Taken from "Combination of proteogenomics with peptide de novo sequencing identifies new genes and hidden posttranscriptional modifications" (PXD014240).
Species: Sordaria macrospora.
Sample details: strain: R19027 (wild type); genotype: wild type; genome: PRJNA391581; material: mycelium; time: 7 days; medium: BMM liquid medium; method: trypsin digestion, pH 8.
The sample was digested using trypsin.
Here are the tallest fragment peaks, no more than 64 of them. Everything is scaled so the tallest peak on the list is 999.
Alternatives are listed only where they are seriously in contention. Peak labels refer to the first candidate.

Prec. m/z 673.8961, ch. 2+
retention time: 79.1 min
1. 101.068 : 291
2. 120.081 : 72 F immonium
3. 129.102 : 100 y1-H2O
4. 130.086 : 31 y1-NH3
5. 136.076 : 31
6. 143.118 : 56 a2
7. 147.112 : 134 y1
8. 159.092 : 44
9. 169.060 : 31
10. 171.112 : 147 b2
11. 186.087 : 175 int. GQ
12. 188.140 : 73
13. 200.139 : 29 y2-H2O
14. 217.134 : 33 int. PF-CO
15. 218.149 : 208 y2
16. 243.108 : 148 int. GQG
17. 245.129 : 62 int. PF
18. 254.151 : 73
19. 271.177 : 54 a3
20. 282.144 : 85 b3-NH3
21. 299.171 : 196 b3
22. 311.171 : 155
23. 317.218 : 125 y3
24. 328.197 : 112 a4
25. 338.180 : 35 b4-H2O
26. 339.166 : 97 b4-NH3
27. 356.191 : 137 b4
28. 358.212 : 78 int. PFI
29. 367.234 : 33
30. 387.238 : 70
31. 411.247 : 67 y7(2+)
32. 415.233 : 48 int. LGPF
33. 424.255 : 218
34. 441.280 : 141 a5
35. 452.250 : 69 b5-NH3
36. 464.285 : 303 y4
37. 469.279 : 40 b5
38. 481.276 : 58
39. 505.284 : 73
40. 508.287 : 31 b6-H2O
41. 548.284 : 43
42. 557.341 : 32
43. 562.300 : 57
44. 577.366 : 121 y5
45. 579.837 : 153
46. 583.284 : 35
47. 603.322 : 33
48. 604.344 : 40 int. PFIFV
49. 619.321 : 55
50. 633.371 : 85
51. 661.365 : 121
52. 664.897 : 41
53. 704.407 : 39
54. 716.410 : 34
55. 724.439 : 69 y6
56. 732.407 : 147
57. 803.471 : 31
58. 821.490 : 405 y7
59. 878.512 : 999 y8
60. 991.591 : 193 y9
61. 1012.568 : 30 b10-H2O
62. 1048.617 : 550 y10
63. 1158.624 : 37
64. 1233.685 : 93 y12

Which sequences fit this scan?
LGQGLGPFIFVAK
Confidence: 99%

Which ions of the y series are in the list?
y1, y2, y3, y4, y5, y6, y7, y8, y9, y10 and y12.

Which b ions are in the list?
b2, b3, b4 and b5.

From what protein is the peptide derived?
2,5-diamino-6-ribosylamino-4(3H)-pyrimidinone 5'-phosphate reductase (SMACR_00907, A0A8S8ZRL3), residues 161 to 173.